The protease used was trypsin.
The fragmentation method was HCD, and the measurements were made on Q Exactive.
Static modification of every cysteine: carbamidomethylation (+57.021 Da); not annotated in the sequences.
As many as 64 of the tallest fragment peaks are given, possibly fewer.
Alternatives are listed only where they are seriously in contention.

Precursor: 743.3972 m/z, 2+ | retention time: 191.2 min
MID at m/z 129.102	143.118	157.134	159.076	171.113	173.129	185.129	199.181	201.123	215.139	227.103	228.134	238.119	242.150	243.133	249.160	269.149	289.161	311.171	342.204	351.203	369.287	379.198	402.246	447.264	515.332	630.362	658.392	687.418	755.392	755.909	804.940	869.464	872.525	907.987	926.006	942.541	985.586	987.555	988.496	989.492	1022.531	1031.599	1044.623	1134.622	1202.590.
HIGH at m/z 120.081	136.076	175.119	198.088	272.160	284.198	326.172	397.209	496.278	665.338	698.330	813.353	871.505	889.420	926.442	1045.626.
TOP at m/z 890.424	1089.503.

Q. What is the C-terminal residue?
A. It is arginine (R).

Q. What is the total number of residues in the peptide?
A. Residues: 13.

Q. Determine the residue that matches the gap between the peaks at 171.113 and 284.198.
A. Gap 113.085: leucine or isoleucine (L/I), residue mass 113.084.

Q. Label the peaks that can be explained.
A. 175.119 is y1 +R | 698.330 is y6 | 813.353 is y7 +D | 926.442 is y8 +L | 1089.503 is y9 +Y | 1202.590 is y10 +I | 171.113 is b2 +LG | 284.198 is b3 +L | 143.118 is a2 | 447.264 is internal GLIY | 136.076 is imm. Y

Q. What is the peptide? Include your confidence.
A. LGLIYLDTGAMYR
ID confidence: 0.99
Alternatives: n/a

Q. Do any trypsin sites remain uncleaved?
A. It has none.